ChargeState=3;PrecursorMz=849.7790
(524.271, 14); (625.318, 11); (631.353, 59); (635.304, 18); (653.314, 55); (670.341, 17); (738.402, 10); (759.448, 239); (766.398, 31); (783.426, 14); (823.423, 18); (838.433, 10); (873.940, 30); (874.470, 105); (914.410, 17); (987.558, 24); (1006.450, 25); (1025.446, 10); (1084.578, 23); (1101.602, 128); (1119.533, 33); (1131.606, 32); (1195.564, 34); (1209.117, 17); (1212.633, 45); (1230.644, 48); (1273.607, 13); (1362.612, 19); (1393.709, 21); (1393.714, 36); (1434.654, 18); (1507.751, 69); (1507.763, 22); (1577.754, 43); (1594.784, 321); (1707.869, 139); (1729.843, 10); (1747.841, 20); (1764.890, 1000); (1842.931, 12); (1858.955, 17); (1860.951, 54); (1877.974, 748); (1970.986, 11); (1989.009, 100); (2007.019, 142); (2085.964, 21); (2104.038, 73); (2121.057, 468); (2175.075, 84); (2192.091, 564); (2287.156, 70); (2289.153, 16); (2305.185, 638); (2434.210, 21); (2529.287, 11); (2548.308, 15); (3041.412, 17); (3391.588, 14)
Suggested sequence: LEIANEIGLSNYENIDKGNLTAR
Estimated probability: 0.99
Other possibilities: none
Calculated mass: 2546.2976 Da
Mass error: +6.9 ppm
Explained intensity: 92%
Cleavages seen: 17 of 22
Protein's organism: Clostridioides difficile
Neutral mass: 2546.315 Da
Peak labels: 1764.89: y16, 1877.97: y17, 2305.19: y21, 2192.09: y20, 2121.06: y19, 1594.78: y14, 759.45: y7, 2007.02: y18, 1707.87: y15, 1101.60: y10, 874.47: y8, 1989.01: y18-H2O, 2175.08: y20-NH3, 2104.04: y19-NH3, 2287.16: y21-H2O, 1507.75: y13, 631.35: y6, 653.31: b6-NH3, 1860.95: y17-NH3, 1230.64: y11, 1212.63: y11-H2O, 1577.75: y14-NH3, 766.40: b7-NH3, 873.94: y16-H2O++, 987.56: y9, 1084.58: y10-NH3, 1393.71: y12, 2434.21: y22, 823.42: b8-NH3, 670.34: b6, 524.27: b5-NH3, 783.43: b7

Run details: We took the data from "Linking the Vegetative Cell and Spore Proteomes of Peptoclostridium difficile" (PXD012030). The sample analysed here came from Clostridioides difficile 630. Bead-beating lysis, reduction/alkylation, Lys-C/trypsin digestion, C18 desalting, ZIC-HILIC fractionation into 10 fractions; nanoLC C18 (120 min gradient) on Apex Ultra 7 T FT-ICR, data-dependent MS/MS; 15N metabolic labelling of vegetative cells. Cleaved with trypsin.